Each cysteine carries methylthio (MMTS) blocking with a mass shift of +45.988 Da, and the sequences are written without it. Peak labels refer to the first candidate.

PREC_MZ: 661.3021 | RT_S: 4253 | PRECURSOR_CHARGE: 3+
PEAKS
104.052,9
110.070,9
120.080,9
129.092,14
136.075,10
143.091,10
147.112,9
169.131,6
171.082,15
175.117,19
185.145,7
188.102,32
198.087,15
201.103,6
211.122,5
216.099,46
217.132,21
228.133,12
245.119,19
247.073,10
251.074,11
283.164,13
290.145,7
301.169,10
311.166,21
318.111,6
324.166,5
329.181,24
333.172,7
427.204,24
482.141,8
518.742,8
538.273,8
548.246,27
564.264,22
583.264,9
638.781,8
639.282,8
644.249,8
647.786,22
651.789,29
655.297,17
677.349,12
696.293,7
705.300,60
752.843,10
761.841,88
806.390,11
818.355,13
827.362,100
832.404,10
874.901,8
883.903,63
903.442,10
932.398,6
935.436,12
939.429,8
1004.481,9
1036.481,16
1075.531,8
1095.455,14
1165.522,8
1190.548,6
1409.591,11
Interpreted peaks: 175.117 is y1 +R | 290.145 is y2 +D | 427.204 is y3 +H | 564.264 is y4 +H | 677.349 is y5 +L | 806.390 is y6 +E | 935.436 is y7 +E | 1036.481 is y8 +T | 518.742 is y8(2+) | 1165.522 is y9 +E | 583.264 is y9(2+) | 647.786 is y10(2+) +E | 1409.591 is y11 +D | 705.300 is y11(2+) | 761.841 is y12(2+) +L | 827.362 is y13(2+) +M | 883.903 is y14(2+) +L | 216.099 is b2 +NT | 329.181 is b3 +L | 638.781 is y10-H2O(2+) | 696.293 is y11-H2O(2+) | 752.843 is y12-H2O(2+) | 818.355 is y13-H2O(2+) | 874.901 is y14-H2O(2+) | 198.087 is b2-H2O | 188.102 is a2 | 655.297 is precursor-H2O(3+) | 104.052 is imm M | 110.070 is imm H | 639.282 is y10-H2O(2+) isotope
Possible sequences:
1) NTLMLDEETEELHHDR - 99%
PTMs: none | Chemical formula: C81H128N24O32S | Calculated monoisotopic mass: 1980.8847 Da | Precursor error: -0.1 ppm | Intensity explained: 65% | Cleavages seen: 14 of 15 | Residues the ladder does not order: N1-T2

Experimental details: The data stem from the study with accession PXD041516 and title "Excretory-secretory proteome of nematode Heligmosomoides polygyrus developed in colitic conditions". The sample comes from Heligmosomoides polygyrus bakeri. Recorded for this sample: material: excretory-secretory products; time: L4 stage (6 days post infection). The protein sample was treated with trypsin for digestion. The measurements were made on LTQ Orbitrap Elite.